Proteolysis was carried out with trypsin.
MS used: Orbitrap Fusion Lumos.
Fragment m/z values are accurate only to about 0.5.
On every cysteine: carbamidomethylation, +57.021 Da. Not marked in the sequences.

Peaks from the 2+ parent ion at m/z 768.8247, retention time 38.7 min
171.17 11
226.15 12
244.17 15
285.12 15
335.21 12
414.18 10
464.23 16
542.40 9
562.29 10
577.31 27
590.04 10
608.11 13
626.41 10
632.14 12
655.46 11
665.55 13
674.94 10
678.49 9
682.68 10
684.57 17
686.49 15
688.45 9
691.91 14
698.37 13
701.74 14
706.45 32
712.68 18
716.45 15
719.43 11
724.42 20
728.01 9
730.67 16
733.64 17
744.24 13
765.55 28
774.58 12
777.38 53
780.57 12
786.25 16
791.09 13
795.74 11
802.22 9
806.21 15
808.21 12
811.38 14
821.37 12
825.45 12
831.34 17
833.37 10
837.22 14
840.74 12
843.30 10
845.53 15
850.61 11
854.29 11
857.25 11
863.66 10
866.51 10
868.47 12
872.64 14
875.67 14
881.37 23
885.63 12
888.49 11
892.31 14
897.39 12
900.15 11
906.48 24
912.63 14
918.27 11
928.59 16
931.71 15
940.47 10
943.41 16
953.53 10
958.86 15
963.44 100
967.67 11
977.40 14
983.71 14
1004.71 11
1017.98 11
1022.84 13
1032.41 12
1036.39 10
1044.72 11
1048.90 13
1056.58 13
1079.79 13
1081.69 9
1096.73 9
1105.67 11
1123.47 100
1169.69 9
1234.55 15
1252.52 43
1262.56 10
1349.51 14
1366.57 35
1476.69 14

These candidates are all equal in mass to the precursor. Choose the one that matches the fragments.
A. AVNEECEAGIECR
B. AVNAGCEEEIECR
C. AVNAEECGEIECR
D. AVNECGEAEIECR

Best fit: D
The number of matched b and y ions is 12 for A, 12 for B, 12 for C and 17 for D.

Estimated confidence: 0.99
Assignments: 171.17 b2, 285.12 b3, 335.21 y2, 414.18 b4, 464.23 y3, 562.29 y9²⁺, 577.31 y4, 706.45 y5, 777.38 y6, 831.34 b8, 906.48 y7, 943.41 b9-NH3, 963.44 y8, 1123.47 y9, 1234.55 y10-H2O, 1252.52 y10, 1349.51 y11-NH3, 1366.57 y11